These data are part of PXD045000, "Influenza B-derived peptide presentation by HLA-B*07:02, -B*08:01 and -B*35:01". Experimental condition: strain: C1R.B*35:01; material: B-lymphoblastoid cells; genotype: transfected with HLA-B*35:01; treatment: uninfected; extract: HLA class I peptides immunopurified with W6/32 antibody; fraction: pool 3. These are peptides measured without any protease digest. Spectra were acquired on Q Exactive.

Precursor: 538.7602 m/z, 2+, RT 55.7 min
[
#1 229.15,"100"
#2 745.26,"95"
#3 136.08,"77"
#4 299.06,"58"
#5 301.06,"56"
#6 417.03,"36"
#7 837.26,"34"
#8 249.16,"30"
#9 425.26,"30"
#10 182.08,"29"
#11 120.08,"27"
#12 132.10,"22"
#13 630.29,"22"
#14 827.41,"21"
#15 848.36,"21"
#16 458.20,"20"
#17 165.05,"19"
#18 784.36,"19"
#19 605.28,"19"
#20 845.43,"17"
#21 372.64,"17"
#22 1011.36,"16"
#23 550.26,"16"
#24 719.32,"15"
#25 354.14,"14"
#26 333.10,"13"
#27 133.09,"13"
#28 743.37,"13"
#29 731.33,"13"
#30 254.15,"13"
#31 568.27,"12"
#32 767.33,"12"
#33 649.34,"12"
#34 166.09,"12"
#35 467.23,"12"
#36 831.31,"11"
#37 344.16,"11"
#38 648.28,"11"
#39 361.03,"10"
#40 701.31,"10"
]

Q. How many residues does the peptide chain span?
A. The peptide is 9 residues long.

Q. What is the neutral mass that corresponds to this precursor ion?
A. (m/z − 1.00728) × 2 = 1075.506 Da.

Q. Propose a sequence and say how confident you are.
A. M[+15.9949]PVNFNEPL
Chance of being right: 99%
Also possible: none

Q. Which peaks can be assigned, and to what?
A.
229.15	y2
120.08	F immonium
132.10	y1
848.36	b7
458.20	b4
784.36	b7-CH4SO
605.28	b5
719.32	b6
344.16	b3
701.31	b6-H2O

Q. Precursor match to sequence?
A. The calculated value is m/z 538.7577, and the resulting error is +4.7 ppm.